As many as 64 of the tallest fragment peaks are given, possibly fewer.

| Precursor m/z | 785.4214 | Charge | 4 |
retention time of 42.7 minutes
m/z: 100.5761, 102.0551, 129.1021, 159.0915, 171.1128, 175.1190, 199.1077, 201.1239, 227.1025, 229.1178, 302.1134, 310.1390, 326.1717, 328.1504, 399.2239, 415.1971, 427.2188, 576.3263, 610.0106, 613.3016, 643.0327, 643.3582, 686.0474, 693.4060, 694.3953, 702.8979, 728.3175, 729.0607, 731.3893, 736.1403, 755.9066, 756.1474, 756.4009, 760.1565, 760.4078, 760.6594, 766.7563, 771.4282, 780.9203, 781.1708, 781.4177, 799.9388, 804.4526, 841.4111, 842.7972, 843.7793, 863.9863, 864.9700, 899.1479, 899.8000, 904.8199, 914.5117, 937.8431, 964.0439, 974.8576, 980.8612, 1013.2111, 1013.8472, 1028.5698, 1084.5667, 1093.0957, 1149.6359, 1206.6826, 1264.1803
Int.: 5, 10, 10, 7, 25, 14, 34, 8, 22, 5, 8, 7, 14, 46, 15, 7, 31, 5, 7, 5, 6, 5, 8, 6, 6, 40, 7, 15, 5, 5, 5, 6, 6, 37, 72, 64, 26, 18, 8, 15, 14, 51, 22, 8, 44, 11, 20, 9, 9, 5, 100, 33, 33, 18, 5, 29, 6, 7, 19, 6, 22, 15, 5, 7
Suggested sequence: TPEVWDILEEVTKGHPVMLNRAPTLHR, 99%
PTMs: none; Bond coverage: 17 of 26; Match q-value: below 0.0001; From protein: DNA-directed RNA polymerase subunit beta' (rpoC, B2UQY1); Protein positions: 409-435; Order taken from the database: P16-R21, A22-H26
Interpreted peaks: 175.1190 is y1 +R; 694.3953 is y6; 702.8979 is y12++; 771.4282 is y13++ +H; 799.9388 is y14++ +G; 863.9863 is y15++ +K; 576.3263 is y15+++; 914.5117 is y16++ +T; 610.0106 is y16+++; 964.0439 is y17++ +V; 643.0327 is y17+++; 1028.5698 is y18++ +E; 686.0474 is y18+++; 1093.0957 is y19++ +E; 729.0607 is y19+++; 1149.6359 is y20++ +L; 766.7563 is y20+++; 804.4526 is y21+++ +I; 842.7972 is y22+++ +D; 904.8199 is y23+++ +W; 937.8431 is y24+++ +V; 980.8612 is y25+++ +E; 1013.2111 is y26+++ +P; 760.1565 is y26++++; 199.1077 is b2 +TP; 328.1504 is b3 +E; 427.2188 is b4 +V; 613.3016 is b5 +W; 728.3175 is b6 +D; 841.4111 is b7 +I; 1084.5667 is y19-NH3++; 310.1390 is b3-H2O; 171.1128 is a2; 399.2239 is a4; 780.9203 is precursor-H2O++++; 781.1708 is precursor-NH3++++; 201.1239 is int(VT); 227.1025 is int(PE); 229.1178 is int(EV); 302.1134 is int(WD); 326.1717 is int(PEV); 415.1971 is int(EVW); 102.0551 is E immonium; 159.0915 is W immonium; 760.4078 is y26++++ iso1; 760.6594 is y26++++ iso2; 781.4177 is precursor-NH3++++ iso1

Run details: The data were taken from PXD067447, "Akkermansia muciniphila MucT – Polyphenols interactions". Source species: Akkermansia muciniphila ATCC BAA-835. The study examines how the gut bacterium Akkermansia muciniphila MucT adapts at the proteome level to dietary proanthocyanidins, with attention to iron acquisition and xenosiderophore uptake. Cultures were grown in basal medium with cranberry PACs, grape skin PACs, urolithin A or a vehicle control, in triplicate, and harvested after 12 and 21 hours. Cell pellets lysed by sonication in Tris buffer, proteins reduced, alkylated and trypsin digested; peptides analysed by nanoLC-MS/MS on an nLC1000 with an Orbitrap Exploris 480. The sample: strain: MucT (ATCC BAA-835); material: cells; medium: basal medium; treatment: vehicle control; time: 21 h. Enzyme: trypsin. Spectra were recorded on Orbitrap Exploris 480 using HCD fragmentation.